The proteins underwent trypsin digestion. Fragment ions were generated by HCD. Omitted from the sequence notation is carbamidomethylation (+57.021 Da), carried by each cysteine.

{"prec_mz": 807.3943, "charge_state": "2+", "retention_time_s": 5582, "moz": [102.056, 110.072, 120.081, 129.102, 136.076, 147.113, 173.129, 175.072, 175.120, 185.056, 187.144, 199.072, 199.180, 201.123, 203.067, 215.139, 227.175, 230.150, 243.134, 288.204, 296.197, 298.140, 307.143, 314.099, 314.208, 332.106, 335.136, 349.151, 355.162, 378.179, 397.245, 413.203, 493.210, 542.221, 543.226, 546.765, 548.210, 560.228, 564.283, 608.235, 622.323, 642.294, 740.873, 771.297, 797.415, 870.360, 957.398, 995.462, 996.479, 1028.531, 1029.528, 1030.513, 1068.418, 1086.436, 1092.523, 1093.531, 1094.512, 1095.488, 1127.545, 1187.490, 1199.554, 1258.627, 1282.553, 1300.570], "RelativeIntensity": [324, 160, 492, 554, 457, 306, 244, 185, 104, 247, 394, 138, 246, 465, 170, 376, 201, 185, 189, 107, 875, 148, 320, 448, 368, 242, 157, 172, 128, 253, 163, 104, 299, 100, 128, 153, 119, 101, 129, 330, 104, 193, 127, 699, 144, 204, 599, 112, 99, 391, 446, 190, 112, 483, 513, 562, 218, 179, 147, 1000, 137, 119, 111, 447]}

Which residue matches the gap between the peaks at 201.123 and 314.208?
The difference is 113.085, which corresponds to leucine or isoleucine (L/I), residue mass 113.084.

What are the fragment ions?
1187.490 (y10) | 296.197 (b3-H2O) | 771.297 (y6) | 957.398 (y8) | 129.102 (y1-H2O) | 1086.436 (y9) | 201.123 (b2) | 136.076 (immonium Y) | 1300.570 (y11) | 187.144 (int LT-CO) | 215.139 (int LT) | 314.208 (b3) | 608.235 (y5) | 102.056 (immonium E) | 307.143 (y2) | 147.113 (y1) | 493.210 (y4) | 378.179 (y3) | 199.180 (int IL-CO) | 173.129 (a2) | 870.360 (y7) | 227.175 (int IL) | 1068.418 (y9-H2O) | 1282.553 (y11-H2O)

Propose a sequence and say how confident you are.
LSILTESVYDDACK
P(correct): 99%

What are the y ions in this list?
y1, y2, y3, y4, y5, y6, y7, y8, y9, y10 and y11.

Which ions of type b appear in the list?
b2 and b3.